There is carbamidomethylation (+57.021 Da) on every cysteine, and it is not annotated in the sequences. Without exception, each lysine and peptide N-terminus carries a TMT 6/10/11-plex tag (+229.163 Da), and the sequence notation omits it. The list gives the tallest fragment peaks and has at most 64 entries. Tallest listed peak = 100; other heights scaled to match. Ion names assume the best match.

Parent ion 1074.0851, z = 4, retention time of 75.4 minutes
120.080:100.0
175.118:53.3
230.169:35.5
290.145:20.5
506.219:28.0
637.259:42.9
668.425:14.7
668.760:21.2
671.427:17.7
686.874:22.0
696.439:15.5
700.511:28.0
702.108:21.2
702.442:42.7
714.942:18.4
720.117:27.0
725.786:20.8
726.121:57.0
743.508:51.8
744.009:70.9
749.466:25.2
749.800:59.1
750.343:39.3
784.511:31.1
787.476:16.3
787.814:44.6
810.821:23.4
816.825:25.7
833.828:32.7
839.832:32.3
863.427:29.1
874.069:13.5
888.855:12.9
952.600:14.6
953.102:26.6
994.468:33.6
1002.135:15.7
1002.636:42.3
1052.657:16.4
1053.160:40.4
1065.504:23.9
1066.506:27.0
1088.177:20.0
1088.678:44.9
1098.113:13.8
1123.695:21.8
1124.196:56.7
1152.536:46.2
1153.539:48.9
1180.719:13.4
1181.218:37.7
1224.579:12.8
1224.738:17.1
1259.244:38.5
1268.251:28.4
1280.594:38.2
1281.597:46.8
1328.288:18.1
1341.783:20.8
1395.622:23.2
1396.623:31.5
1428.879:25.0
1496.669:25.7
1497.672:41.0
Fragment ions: whole tag (230.169) | b4 (671.427) | y8^2+ (714.942) | b5 (784.511) | y14^2+ (1098.113) | y8 (1428.879)
Call: QLSLISGCGNLAEAVEGAVHIQECVPENLELKK (low, 60%)

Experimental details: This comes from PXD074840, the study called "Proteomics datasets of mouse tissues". Source species: Mus musculus. The sample: strain: C57BL/6N; sex: male and female mixed in TMT set. The protease here was trypsin. Fragmentation by HCD; spectra measured on Orbitrap Exploris 240.